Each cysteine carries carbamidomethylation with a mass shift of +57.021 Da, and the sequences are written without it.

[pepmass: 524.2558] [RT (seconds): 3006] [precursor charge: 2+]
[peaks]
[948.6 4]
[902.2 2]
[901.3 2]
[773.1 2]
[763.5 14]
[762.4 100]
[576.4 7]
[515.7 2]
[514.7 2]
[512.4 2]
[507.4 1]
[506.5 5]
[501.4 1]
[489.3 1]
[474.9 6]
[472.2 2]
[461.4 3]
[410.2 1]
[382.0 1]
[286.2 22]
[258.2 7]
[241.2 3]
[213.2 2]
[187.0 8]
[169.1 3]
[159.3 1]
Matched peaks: 461.4 = y3 | 576.4 = y4 | 762.4 = y5 | 948.6 = y6 | 474.9 = y6^2 | 286.2 = b2 | 472.2 = b3 | 901.3 = b6 | 763.5 = y5 isotope
Match: VWWDWQK (confidence 0.99)
PTMs: none
Theoretical neutral mass: 1046.4974 Da
Error: -0.3 ppm
Intensity explained: 79%
Bond coverage: 5 of 6
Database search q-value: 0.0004

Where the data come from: Species: Verticillium longisporum. Recorded for this sample: strain: Vl43; material: culture supernatant (exoproteome); medium: simulated xylem medium; time: 4 days in test medium after 4 days pre-culture. The proteins underwent trypsin digestion. Fragmentation by CID; spectra measured on LTQ Orbitrap Velos. MS2 resolution: low (0.5 m/z tolerance).